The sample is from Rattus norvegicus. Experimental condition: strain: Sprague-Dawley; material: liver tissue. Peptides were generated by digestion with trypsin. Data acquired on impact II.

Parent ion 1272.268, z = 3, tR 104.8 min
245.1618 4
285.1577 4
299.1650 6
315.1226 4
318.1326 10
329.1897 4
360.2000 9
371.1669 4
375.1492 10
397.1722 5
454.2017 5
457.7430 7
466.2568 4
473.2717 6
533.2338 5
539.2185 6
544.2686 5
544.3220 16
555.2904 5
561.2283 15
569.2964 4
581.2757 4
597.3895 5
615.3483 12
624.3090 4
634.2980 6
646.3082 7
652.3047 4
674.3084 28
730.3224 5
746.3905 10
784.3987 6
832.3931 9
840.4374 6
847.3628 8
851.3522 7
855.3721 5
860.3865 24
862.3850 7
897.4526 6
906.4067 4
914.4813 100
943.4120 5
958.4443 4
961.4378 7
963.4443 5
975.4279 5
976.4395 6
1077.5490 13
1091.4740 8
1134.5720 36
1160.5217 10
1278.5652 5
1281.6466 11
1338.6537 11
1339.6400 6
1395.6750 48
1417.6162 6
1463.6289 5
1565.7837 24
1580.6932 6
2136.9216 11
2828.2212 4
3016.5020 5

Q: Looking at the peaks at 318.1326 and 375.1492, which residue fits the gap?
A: gap=57.0166; residue=glycine (G); residue mass=57.0215

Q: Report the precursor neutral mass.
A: 3813.782 Da. Working: subtract the proton mass 1.00728 from the m/z, then multiply by 3.

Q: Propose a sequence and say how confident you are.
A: MWGWLWTEAGAQYELENALGIGGFGYPAMAAINAR
Assignment confidence: near certain

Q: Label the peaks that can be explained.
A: {"b2": 318.1326, "y3": 360.2000, "b3": 375.1492, "y9 2+": 457.7430, "a4": 533.2338, "y5": 544.3220, "internal PAMAAI": 555.2904, "b4": 561.2283, "y6": 615.3483, "b5": 674.3084, "y7": 746.3905, "a6": 832.3931, "b6": 860.3865, "y9-NH3": 897.4526, "y9": 914.4813, "b7-H2O": 943.4120, "b7": 961.4378, "y10": 1077.5490, "y11": 1134.5720, "y12": 1281.6466, "y13": 1338.6537, "y14": 1395.6750, "b12": 1417.6162, "y16": 1565.7837, "b13": 1580.6932, "b18": 2136.9216}

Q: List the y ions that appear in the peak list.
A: y3, y5, y6, y7, y9, y10, y11, y12, y13, y14 and y16.

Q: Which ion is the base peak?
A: The ion at m/z 914.4813 is y9, corresponding to the last 9 residues (PAMAAINAR), charge 1+.

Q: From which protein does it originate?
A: Protein disulfide-isomerase A6 (Pdia6, Q63081), residues 331 to 365; the same sequence is also encoded elsewhere (other genes: 1).

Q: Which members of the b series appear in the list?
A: b2, b3, b4, b5, b6, b7, b12, b13 and b18.